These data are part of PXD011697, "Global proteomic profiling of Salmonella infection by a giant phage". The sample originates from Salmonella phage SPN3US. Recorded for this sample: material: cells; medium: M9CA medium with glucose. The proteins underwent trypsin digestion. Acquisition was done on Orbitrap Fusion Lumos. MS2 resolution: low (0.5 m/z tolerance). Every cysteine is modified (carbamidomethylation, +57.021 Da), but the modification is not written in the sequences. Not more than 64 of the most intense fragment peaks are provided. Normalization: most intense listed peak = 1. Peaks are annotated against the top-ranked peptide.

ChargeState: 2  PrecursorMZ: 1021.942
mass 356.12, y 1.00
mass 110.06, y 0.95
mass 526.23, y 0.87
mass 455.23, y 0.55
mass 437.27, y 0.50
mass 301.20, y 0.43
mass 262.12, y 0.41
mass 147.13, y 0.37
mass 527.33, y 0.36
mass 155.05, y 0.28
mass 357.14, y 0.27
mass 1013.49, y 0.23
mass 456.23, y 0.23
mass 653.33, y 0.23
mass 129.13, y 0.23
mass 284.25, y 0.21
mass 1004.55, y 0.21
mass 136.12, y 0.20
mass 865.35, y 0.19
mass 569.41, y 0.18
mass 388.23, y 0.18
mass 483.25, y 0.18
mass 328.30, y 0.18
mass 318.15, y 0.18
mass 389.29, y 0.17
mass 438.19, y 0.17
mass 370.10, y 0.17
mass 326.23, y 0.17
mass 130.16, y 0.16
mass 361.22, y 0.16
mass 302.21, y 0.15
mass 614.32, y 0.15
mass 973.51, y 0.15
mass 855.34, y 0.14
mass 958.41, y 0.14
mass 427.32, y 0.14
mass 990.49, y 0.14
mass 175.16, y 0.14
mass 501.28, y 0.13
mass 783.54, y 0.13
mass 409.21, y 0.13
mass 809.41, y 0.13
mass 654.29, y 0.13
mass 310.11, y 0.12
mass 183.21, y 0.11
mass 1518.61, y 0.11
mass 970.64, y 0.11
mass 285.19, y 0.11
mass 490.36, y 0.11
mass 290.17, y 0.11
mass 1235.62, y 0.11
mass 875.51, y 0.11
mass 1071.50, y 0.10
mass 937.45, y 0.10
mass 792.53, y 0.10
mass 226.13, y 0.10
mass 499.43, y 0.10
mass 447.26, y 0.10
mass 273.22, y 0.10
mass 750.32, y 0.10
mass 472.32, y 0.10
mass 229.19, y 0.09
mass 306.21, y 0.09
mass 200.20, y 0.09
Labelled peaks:
y1 147.13
y2 262.12
y3 361.22
y4 490.36
y5 653.33
y7 855.34
y9 1071.50
b2 356.12
b3 455.23
b4 526.23
b6 809.41
y1-H2O 129.13
y4-H2O 472.32
b3-H2O 437.27
a3 427.32
y6-H2O or y12-H2O^2+ 750.32
imm. Y 136.12
b2 isotope 357.14
b3-H2O isotope 438.19
b3 isotope 456.23
b4 isotope 527.33
y5 isotope 654.29
Candidates:
* HW(+31.99)VAPWYSESDYEVDK (prob. 90%)
PTMs: dioxidation on W2 | Bonds covered: 11 of 15 | Protein's organism: Salmonella phage | Neutral mass: 2041.869 Da